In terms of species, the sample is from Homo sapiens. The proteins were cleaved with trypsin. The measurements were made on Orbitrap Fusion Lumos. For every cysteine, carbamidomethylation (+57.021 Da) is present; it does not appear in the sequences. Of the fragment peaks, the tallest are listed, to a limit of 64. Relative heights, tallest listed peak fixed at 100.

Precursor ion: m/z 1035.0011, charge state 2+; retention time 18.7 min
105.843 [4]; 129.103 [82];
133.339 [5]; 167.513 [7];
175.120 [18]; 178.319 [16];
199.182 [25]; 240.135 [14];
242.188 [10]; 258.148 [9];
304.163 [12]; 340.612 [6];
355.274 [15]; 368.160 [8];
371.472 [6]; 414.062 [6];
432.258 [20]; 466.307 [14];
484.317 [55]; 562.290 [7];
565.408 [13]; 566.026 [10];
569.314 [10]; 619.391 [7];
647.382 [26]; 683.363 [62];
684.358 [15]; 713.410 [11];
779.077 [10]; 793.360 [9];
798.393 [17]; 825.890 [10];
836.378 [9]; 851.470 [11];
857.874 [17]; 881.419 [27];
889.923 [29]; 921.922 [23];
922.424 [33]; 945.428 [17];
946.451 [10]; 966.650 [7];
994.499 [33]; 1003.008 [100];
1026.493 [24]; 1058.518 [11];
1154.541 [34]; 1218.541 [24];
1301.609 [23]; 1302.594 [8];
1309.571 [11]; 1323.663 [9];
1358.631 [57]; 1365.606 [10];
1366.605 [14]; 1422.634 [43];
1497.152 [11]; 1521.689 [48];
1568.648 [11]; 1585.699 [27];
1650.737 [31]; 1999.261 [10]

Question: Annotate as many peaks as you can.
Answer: 1003.008 [precursor-CH4SO++] | 683.363 [y5+] | 1358.631 [y11-CH4SO+] | 484.317 [b4+] | 1521.689 [y12-CH4SO+] | 1422.634 [y11+] | 1154.541 [y9-CH4SO+] | 922.424 [y14++ isotope] | 1650.737 [y13-CH4SO+] | 889.923 [y14-CH4SO++] | 1585.699 [y12+] | 647.382 [b5+] | 199.182 [a2+] | 1026.493 [precursor-NH3++] | 1218.541 [y9+] | 921.922 [y14++] | 1301.609 [y10-CH4SO+] | 432.258 [y3+] | 175.120 [y1+] | 857.874 [y13++] | 798.393 [y6+] | 945.428 [y7+] | 355.274 [b3+] | 1366.605 [y10+ isotope] | 466.307 [b4-H2O+] | 304.163 [y2+] | 851.470 [b7+] | 1058.518 [y8+] | 1365.606 [y10+] | 569.314 [y4+] | 793.360 [y12++] | 368.160 [int(YGF)]

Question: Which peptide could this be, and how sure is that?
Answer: LLKEYGFCIM(+15.99)DNHKER (confidence 0.99)

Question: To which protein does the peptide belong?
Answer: DNA topoisomerase 1 (TOP1, P11387), residues 334 to 349.